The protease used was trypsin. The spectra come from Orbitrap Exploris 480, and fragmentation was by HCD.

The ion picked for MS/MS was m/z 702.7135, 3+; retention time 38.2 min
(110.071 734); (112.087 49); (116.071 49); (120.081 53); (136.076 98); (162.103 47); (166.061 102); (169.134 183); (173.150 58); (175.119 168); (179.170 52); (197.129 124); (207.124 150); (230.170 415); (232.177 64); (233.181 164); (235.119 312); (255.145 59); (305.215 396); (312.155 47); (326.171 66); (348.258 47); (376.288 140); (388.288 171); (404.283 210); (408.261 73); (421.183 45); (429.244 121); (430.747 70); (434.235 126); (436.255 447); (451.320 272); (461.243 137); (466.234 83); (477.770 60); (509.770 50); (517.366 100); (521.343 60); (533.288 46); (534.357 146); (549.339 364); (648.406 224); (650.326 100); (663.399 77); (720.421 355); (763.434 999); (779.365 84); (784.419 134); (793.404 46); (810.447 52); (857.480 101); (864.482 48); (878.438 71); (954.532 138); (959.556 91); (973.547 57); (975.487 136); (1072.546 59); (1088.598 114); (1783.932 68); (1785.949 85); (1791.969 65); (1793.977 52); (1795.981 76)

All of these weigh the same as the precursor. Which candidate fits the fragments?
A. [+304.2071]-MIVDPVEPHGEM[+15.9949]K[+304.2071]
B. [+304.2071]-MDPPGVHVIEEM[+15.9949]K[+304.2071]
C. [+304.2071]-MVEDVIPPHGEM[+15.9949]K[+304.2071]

A fits best. b and y ions that find a matching peak: 10 for A, 2 for B and 6 for C.

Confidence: confident, 99%
Fragment assignments: 110.071 imm(H); 305.215 tag ion; 312.155 int VDP; 326.171 int PVE; 408.261 a1; 421.183 int EPHG; 429.244 y5-CH4SO^2; 436.255 b1; 451.320 y1; 461.243 y5^2; 477.770 y6-CH4SO^2; 509.770 y6^2; 521.343 a2; 534.357 y2-CH4SO; 549.339 b2; 648.406 b3; 663.399 y3-CH4SO; 720.421 y4-CH4SO; 763.434 b4; 784.419 y4; 857.480 y5-CH4SO; 954.532 y6-CH4SO; 959.556 b6; 1088.598 b7